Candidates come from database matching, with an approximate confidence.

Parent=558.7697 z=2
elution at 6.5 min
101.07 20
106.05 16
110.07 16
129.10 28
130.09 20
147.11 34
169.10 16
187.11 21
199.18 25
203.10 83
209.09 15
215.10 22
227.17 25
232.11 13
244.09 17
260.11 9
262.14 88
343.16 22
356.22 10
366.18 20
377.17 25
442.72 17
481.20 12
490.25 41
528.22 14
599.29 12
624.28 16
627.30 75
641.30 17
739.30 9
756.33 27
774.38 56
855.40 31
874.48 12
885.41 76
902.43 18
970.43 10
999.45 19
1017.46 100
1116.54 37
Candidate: VDQFHLDDK, probability 99%
Modified residues: none
Monoisotopic mass: 1115.5247 Da
Mass error: +0.1 ppm
Intensity explained: 69%
Bonds covered: 8 of 8
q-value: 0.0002
Fragment annotation: {"y1": 147.11, "y2": 262.14, "y3": 377.17, "y4": 490.25, "y5": 627.30, "y6": 774.38, "y7": 902.43, "y8": 1017.46, "b2": 215.10, "b3": 343.16, "b7": 855.40, "b8": 970.43, "y1-H2O": 129.10, "y1-NH3": 130.09, "y7-NH3": 885.41, "y7-H2O++": 442.72, "y8-H2O": 999.45, "a2": 187.11, "int(DQ)": 244.09, "int(HLD)": 366.18, "int(DQFH)": 528.22, "Q immonium": 101.07, "H immonium": 110.07}

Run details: The proteins were cleaved with trypsin. Acquisition was done on Orbitrap Fusion Lumos.